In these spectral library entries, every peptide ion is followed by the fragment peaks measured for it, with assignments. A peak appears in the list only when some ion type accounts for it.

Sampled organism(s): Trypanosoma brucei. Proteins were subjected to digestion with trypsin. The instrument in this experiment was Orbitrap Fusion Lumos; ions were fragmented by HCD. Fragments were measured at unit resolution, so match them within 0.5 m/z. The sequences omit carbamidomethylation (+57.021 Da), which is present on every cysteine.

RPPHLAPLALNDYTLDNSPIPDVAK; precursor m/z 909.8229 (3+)
317.22; 139 <y3> | 336.86; 115 <b6²⁺> |
385.39; 139 <b7²⁺> | 441.95; 315 <b8²⁺> |
477.47; 550 <b9²⁺> | 488.34; 120 <b4> |
529.36; 1000 <y5> | 530.37; 239 <y5 13C> |
534.10; 136 <b10²⁺> | 601.39; 154 <b5> |
624.42; 112 <y6-H2O> | 648.65; 797 <b12²⁺> |
672.43; 533 <b6> | 673.46; 199 <b6 13C> |
730.19; 156 <b13²⁺> | 739.47; 352 <y7> |
740.48; 150 <y7 13C> | 771.68; 308 <b14-H2O²⁺> |
780.73; 282 <b14²⁺> | 826.59; 173 <y8> |
827.57; 117 <y8 13C> | 882.62; 151 <b8> |
894.64; 115 <b16²⁺> | 940.58; 185 <y9> |
953.66; 277 <b9> | 954.61; 154 <b9 13C> |
1055.62; 291 <y10> | 1056.58; 161 <y10 13C> |
1066.70; 224 <b10> | 1067.74; 129 <b10 13C> |
1168.70; 216 <y11> | 1169.72; 133 <y11 13C> |
1269.74; 219 <y12> | 1270.71; 131 <y12 13C> |
1295.81; 193 <b12> | 1296.77; 115 <b12 13C>
Match probability: 99%

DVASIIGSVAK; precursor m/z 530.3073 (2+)
129.15; 71 <y1-H2O> | 130.14; 108 <y1-NH3> |
147.17; 81 <y1> | 187.15; 1000 <a2> |
198.19; 68 <b2-NH3> | 215.16; 461 <b2> |
218.21; 89 <y2> | 286.20; 103 <b3> |
317.28; 71 <y3> | 355.21; 149 <b4-H2O> |
404.29; 68 <y4> | 461.34; 236 <y5> |
486.25; 70 <b5> | 574.41; 293 <y6> |
575.34; 86 <y6 13C> | 687.44; 114 <y7> |
774.53; 203 <y8> | 775.49; 81 <y8 13C> |
845.56; 325 <y9> | 846.55; 177 <y9 13C>
Match probability: 99%

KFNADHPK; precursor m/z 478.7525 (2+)
110.07; 358 <imm(H)> | 129.07; 1000 <y1-H2O> |
147.11; 108 <y1> | 244.17; 355 <y2> |
276.30; 194 <b2> | 381.22; 164 <y3> |
414.89; 149 <y7²⁺> | 461.26; 252 <b4> |
681.36; 279 <y6> | 682.35; 113 <y6 13C> |
713.33; 123 <b6> | 828.45; 284 <y7> |
829.42; 155 <y7 13C>
Match probability: 99%

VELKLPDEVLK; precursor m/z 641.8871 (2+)
129.31; 1000 <y1-H2O> | 147.30; 367 <y1> |
201.26; 561 <a2> | 229.25; 719 <b2> |
242.29; 453 <y2-H2O> | 260.28; 254 <y2> |
342.29; 346 <b3> | 488.36; 247 <y4> |
583.49; 304 <b5> | 700.52; 797 <y6> |
701.52; 243 <y6 13C> | 813.57; 620 <y7> |
941.65; 231 <y8>
Match probability: 99%

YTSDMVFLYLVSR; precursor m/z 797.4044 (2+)
175.13; 143 <y1> | 237.17; 373 <a2> |
247.09; 171 <b2-H2O> | 262.19; 101 <y2> |
265.11; 192 <b2> | 334.12; 142 <b3-H2O> |
361.28; 105 <y3> | 467.18; 130 <b4> |
474.33; 190 <y4> | 580.15; 82 <b5-H2O> |
598.29; 89 <b5> | 637.42; 370 <y5> |
638.46; 99 <y5 13C> | 750.51; 312 <y6> |
751.44; 133 <y6 13C> | 897.62; 1000 <y7> |
898.59; 400 <y7 13C> | 996.66; 410 <y8> |
997.65; 248 <y8 13C> | 1127.66; 236 <y9> |
1128.61; 147 <y9 13C> | 1242.71; 209 <y10> |
1243.71; 133 <y10 13C> | 1329.77; 645 <y11> |
1330.73; 399 <y11 13C> | 1430.80; 122 <y12>
Match probability: 99%